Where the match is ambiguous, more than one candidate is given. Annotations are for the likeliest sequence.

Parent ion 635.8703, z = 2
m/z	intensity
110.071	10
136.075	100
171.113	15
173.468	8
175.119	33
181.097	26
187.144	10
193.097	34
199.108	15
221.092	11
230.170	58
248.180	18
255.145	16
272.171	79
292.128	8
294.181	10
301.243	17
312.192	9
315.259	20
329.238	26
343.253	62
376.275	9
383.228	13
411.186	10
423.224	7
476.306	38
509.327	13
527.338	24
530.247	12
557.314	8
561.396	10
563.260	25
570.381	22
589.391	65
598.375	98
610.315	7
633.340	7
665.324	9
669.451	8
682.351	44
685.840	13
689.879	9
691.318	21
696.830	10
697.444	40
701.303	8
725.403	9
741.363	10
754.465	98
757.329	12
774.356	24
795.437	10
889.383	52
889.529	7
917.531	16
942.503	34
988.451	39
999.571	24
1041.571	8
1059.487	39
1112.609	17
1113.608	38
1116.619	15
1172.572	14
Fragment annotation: 272.17 is y2; 589.39 is b3; 230.17 is whole tag; 682.35 is y6; 476.31 is b2; 942.50 is y8; 175.12 is y1; 329.24 is b1; 999.57 is b7; 301.24 is a1; 255.15 is y2-NH3; 561.40 is a3; 411.19 is internal PPSE; 795.44 is y7; 665.32 is y6-NH3
Best candidate: [+229.1629]-VFLPPSEPR
Chance of being right: 99%
Calculated monoisotopic mass: 1269.7284 Da; Bond coverage: 5 of 8; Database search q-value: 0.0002; Precursor neutral mass: 1269.726 Da

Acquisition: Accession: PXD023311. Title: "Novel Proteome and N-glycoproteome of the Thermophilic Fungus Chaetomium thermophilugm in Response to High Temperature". Source organism: Thermochaetoides thermophila. Conditions of this sample: strain: CGMCC 3.17990; material: mycelium; medium: CCM medium; time: 3 days growth; temperature: 30, 50 and 55 °C mixed in one TMT set; fraction: 15. The digestion used trypsin. Fragmentation by HCD; spectra measured on Q Exactive Plus.